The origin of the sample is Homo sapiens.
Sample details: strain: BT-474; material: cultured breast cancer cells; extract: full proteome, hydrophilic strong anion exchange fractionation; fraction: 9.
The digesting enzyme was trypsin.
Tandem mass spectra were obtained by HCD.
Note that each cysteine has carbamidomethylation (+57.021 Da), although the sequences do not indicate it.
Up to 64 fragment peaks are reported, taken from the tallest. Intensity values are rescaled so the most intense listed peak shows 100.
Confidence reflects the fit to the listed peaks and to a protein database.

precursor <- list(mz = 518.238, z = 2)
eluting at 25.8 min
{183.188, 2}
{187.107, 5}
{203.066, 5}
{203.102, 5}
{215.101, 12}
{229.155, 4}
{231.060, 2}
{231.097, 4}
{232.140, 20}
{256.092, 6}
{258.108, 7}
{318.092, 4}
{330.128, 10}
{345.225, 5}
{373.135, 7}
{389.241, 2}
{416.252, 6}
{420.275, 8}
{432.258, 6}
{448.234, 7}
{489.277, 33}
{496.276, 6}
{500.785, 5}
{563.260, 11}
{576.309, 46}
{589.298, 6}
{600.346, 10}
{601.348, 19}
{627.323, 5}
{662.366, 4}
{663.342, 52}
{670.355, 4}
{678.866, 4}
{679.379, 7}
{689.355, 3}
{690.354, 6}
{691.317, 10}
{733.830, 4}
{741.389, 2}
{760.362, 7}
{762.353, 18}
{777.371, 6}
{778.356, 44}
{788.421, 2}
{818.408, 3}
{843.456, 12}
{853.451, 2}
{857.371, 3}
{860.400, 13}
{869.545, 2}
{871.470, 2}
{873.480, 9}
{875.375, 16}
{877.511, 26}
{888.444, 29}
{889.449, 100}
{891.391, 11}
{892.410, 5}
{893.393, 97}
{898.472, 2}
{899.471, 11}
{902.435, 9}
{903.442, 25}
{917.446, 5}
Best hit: [Carbamyl]-VDDSSGSIGR, almost certain
Intensity explained: 35% | Cleavages seen: 8 of 9 | Order not shown by the fragments: G9-R10
Fragment ions: int DS (203.066) | int DD (231.060) | y2 (232.140) | b2 (258.108) | int DDS (318.092) | y3 (345.225) | b3 (373.135) | y4 (432.258) | y5 (489.277) | y6 (576.309) | y7 (663.342) | y8-H2O (760.362) | y9 (893.393)